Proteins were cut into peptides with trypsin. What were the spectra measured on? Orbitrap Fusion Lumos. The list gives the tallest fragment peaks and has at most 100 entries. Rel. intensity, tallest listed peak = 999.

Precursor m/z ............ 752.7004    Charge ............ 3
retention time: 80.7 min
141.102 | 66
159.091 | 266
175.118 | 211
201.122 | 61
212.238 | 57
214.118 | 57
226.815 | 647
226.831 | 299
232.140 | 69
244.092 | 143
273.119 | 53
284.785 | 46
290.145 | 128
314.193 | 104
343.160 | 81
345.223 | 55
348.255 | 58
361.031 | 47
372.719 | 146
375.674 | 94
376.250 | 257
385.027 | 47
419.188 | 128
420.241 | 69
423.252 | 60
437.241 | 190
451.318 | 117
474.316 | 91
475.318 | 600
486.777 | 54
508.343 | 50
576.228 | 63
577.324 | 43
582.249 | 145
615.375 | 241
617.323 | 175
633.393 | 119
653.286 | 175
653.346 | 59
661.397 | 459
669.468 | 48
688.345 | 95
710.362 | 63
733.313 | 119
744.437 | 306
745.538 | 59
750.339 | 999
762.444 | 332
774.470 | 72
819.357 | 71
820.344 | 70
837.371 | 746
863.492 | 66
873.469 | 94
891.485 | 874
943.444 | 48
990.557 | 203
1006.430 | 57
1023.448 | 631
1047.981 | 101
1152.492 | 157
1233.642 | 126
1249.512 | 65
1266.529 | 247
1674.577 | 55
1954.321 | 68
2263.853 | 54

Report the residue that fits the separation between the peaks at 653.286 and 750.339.
Difference 97.053, in line with proline (P) (residue mass 97.053).

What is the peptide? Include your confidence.
(+304.21)-AVWTEVNEWSPAYEDR [0.99]

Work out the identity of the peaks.
159.091: immonium W
175.118: y1
214.118: internal VN
244.092: internal NE
273.119: y2-NH3
290.145: y2
343.160: internal EVN
348.255: a1
375.674: y6++
376.250: b1
419.188: y3
475.318: b2
576.228: internal PAYED
582.249: y4
653.286: y5
661.397: b3
733.313: y6-NH3
744.437: b4-H2O
750.339: y6
762.444: b4
819.357: y7-H2O
820.344: y7-NH3
837.371: y7
863.492: a5
873.469: b5-H2O
891.485: b5
990.557: b6
1006.430: y8-NH3
1023.448: y8
1152.492: y9
1233.642: b8
1249.512: y10-NH3
1266.529: y10

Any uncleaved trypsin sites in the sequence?
No missed cleavages.

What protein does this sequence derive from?
Uncharacterized protein (Bd2744, Q6MJM8), residues 20 to 35.

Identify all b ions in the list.
b1, b2, b3, b4, b5, b6 and b8.